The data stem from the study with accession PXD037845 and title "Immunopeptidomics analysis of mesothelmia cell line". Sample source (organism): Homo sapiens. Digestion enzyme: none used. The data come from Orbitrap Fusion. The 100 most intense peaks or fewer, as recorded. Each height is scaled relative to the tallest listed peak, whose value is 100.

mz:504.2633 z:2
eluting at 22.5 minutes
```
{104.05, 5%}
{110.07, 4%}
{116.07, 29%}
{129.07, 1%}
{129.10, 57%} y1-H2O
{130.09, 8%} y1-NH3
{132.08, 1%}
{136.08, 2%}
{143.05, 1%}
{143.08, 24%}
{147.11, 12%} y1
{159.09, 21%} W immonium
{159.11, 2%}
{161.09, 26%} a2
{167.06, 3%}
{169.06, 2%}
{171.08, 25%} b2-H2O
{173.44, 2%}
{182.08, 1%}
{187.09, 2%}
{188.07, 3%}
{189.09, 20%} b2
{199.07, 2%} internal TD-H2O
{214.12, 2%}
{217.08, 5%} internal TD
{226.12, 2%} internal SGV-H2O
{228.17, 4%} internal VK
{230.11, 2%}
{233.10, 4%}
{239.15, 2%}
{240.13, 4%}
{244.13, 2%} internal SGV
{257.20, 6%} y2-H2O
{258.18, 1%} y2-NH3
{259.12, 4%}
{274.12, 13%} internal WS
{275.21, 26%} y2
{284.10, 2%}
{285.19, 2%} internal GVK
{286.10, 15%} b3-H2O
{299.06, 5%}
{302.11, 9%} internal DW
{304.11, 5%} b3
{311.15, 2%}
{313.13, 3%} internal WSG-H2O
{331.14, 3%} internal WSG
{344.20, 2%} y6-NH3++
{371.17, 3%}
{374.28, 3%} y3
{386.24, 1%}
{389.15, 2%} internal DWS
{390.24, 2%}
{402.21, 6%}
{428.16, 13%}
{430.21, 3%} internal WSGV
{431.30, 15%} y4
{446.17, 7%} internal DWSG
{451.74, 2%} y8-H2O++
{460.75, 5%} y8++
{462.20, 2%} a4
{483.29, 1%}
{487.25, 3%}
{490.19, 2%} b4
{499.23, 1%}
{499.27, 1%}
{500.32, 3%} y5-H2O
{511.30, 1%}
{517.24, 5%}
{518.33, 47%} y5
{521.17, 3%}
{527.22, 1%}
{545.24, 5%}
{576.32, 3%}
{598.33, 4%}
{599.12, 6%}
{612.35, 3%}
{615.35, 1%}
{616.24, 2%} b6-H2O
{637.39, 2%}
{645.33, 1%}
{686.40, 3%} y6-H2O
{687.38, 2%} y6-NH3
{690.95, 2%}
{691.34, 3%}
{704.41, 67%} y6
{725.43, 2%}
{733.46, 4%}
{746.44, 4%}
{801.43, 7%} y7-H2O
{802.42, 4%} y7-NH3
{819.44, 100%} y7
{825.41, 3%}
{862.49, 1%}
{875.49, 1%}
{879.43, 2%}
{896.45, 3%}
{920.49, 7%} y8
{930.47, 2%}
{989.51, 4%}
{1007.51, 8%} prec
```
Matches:
  STDWSGVKK - 99%
Monoisotopic mass: 1006.5084 Da; Share of listed intensity explained: 73%; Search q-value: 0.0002; From protein: Serine/threonine-protein kinase ATR (ATR, Q13535); Position in protein: 1468-1476; Measured neutral mass: 1006.512 Da; Order not fixed by the main ion series: none